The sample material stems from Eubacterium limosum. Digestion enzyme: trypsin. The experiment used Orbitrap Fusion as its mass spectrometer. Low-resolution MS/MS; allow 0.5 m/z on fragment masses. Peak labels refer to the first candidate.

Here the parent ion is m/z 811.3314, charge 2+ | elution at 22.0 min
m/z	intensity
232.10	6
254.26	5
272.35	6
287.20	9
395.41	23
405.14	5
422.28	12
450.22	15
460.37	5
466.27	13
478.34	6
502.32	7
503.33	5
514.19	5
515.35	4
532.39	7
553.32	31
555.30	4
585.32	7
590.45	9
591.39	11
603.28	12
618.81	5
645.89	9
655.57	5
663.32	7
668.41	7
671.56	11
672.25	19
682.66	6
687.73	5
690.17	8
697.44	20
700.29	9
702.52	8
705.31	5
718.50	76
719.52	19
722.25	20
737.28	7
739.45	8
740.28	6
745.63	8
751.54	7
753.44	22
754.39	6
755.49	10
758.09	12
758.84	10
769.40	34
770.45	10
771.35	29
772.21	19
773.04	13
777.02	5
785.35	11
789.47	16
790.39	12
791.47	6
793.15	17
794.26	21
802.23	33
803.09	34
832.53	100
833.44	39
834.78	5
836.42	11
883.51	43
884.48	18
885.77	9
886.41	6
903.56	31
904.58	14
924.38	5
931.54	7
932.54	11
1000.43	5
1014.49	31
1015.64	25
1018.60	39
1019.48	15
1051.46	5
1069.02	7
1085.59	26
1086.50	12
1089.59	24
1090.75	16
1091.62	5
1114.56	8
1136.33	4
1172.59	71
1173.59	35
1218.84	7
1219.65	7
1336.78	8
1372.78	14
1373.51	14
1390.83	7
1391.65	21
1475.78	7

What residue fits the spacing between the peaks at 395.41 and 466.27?
The interval measures 70.86 and matches alanine (A), residue mass 71.04.

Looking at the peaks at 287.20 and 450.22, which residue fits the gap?
Gap of 163.02 observed, consistent with residue mass 163.06 for tyrosine (Y).

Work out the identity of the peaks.
* 232.10 = y2 +GR
* 395.41 = y3 +Y
* 466.27 = y4 +A
* 553.32 = y5 +S
* 769.40 = y7 +SE
* 883.51 = y8 +N
* 1014.49 = y9 +M
* 1085.59 = y10 +A
* 1172.59 = y11 +S
* 668.41 = y12^2 +Y
* 287.20 = b3 +NDG
* 450.22 = b4 +Y
* 739.45 = b7 +SAM
* 751.54 = y7-18
* 591.39 = b6-17
* 722.25 = b7-17
* 836.42 = b8-17
* 1051.46 = b10-18
* 1373.51 = b13-17
* 422.28 = a4
* 802.23 = precursor-18^2
* 770.45 = y7 iso1
* 884.48 = y8 iso1
* 1015.64 = y9 iso1
* 1086.50 = y10 iso1
* 1173.59 = y11 iso1

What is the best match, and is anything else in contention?
NDGYSAMNSESAYGR (prob. 99%)

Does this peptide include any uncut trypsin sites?
Zero.

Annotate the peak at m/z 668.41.
Assignment for m/z 668.41: y12^2, i.e. the last 12 residues (YSAMNSESAYGR), charge 2+.

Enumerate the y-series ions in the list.
y2, y3, y4, y5, y7, y8, y9, y10, y11 and y12.